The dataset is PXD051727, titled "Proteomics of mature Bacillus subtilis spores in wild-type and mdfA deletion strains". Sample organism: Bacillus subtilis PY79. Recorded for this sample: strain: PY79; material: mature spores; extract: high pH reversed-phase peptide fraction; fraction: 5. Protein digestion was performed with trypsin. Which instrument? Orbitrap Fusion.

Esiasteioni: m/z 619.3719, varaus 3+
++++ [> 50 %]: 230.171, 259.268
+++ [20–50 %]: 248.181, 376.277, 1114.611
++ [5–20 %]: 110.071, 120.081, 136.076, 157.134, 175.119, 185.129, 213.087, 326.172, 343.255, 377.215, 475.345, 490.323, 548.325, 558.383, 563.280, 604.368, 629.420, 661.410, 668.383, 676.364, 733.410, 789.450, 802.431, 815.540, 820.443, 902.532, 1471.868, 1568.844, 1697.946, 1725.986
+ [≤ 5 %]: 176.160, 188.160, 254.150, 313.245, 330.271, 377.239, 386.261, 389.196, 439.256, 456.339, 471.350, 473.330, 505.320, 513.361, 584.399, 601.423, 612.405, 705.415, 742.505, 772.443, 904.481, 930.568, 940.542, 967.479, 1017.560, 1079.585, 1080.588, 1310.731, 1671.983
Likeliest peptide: IASLK[TMT6plex]PDLIIADTTR (firm, 99%)
PTMs: a TMT 6/10/11-plex tag on K5
Formula: C80[13C]4H147N20[15N]O25
Calculated monoisotopic mass: 1855.0982 Da
Precursor error: -2.3 ppm
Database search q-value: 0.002
Species: Bacillus subtilis
Precursor neutral mass: 1855.094 Da
What each peak is: y1 175.119 | y3 377.215 | y5 563.280 | y6 676.364 | y7 789.450 | y8 902.532 | y9 1017.560 | y10 1114.611 | y11 1471.868 | y13 1671.983 | b2 185.129 | b5 742.505 | y14-NH3 1725.986 | b3-H2O 254.150 | a2 157.134 | tag ion 230.171